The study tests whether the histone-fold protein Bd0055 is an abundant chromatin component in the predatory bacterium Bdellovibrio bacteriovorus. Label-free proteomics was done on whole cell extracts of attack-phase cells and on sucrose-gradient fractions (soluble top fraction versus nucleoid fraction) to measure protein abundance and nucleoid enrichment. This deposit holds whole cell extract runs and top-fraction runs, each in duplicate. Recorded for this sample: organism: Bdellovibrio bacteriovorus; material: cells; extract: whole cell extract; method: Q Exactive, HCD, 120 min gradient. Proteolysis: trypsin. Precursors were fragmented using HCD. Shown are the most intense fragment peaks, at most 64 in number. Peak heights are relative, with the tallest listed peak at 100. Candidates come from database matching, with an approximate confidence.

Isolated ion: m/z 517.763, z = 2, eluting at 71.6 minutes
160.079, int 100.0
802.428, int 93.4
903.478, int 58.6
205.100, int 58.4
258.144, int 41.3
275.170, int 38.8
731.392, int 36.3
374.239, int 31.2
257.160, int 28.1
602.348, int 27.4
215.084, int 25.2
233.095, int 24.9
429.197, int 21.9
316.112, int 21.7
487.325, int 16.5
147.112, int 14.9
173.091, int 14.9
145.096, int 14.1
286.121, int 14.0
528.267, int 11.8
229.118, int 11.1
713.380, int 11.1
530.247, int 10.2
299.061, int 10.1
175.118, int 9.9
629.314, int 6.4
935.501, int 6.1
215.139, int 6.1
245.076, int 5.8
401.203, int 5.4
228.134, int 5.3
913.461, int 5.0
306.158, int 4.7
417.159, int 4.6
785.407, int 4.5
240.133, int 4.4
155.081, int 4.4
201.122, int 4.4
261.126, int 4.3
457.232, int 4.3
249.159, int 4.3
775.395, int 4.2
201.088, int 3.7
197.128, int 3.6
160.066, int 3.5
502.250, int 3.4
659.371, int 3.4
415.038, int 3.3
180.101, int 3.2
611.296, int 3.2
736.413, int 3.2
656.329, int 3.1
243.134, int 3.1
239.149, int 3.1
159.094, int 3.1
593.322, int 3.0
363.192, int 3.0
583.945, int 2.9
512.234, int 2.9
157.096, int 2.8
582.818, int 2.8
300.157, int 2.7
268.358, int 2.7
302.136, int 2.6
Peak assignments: y1 147.11, y2 275.17, y3 374.24, y4 487.33, y5 602.35, y6 731.39, y7 802.43, y8 903.48, b2 233.10, y2-H2O 257.16, y2-NH3 258.14, y6-H2O 713.38, y7-NH3 785.41, b2-H2O 215.08, b3-H2O 286.12, a2 205.10, int(TA-CO) 145.10, int(TA-H2O) 155.08, int(TA) 173.09, int(AE) 201.09, int(DL-CO) 201.12, int(VQ) 228.13, int(DL) 229.12, int(ED) 245.08, int(TAE) 302.14, int(AED) 316.11, int(TAED) 417.16, int(AEDL) 429.20
Leading candidate: MTAEDLVQK - 99%
Mods: none; Backbone bonds with an ion: 8 of 8; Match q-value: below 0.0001; Observed mass: 1033.511 Da; Residues the ladder does not order: none